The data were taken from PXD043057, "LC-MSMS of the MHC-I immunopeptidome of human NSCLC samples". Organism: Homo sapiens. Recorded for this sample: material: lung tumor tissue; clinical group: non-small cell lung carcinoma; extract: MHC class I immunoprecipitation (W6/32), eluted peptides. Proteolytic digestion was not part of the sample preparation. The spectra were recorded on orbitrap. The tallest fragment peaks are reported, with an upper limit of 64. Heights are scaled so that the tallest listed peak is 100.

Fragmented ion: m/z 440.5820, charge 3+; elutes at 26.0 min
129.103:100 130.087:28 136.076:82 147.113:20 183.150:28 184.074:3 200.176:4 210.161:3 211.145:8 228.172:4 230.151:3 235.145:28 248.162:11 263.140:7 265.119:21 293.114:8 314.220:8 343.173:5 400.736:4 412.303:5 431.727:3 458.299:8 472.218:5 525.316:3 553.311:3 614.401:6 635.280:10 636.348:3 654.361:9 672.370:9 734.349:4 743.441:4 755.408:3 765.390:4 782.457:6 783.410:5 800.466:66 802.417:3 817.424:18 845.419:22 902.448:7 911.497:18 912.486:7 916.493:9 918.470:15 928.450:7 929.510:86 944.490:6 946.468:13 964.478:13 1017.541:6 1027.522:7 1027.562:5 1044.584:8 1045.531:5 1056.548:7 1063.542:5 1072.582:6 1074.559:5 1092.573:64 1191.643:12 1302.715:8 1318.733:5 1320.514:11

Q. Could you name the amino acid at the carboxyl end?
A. Lysine, i.e. K.

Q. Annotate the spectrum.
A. y1-H2O = 129.103, y8 = 929.510, imm Y = 136.076, y7 = 800.466, y9 = 1092.573, VY-CO internal = 235.145, y1-NH3 = 130.087, b7-NH3 = 845.419, YE-CO internal = 265.119, y1 = 147.113, y8-H2O = 911.497, y10 = 1191.643, y2 = 248.162, b2-NH3 = 211.145, y4 = 458.299, YE internal = 293.114, a9 = 1044.584, y8-NH3 = 912.486, VY internal = 263.140, y5 = 614.401, b9 = 1072.582, y7-H2O = 782.457, GER internal = 343.173, y9-H2O = 1074.559, EGER internal = 472.218, b2 = 228.172, y7++ = 400.736, y6 = 743.441, a2 = 200.176, y2-H2O = 230.151, b7++ = 431.727, b2-H2O = 210.161

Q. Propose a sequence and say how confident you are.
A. KVYEGERPLTK
Est. probability: 99%
Alternative assignments: nothing close

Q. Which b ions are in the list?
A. b2, b7 and b9.

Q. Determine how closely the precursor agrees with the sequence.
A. -0.2 ppm, based on a calculated m/z of 440.5821.

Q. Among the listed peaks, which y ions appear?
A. y1, y2, y4, y5, y6, y7, y8, y9 and y10.

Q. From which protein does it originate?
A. Endoplasmic reticulum chaperone BiP (HSPA5, P11021), residues 464 to 474.